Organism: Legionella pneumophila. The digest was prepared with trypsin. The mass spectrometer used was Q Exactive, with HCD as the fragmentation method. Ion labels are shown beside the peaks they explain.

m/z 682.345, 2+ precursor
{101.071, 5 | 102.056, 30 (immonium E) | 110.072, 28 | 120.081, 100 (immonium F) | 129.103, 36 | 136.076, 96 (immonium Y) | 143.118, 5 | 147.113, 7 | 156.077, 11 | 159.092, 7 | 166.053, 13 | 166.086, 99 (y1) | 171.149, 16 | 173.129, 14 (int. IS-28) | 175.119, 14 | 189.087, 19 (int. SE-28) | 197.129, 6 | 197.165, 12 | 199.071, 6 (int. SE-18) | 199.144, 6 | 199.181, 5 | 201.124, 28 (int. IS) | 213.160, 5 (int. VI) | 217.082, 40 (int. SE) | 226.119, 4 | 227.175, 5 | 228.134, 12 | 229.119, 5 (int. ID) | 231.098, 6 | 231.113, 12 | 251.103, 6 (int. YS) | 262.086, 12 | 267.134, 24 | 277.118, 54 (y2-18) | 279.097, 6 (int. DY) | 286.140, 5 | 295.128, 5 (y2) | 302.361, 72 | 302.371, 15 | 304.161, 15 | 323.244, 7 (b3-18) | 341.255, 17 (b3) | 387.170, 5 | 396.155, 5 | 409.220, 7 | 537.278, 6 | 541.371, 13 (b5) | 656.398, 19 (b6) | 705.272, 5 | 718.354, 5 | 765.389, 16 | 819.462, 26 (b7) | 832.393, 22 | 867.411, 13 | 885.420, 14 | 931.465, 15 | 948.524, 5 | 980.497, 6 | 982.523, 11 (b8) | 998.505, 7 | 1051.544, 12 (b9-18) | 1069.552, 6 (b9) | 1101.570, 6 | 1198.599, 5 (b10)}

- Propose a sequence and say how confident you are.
  KVISIDYYSEF
Est. probability: 99%

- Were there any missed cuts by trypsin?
  1 altogether: after K1.

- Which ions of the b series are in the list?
  b3, b5, b6, b7, b8, b9 and b10.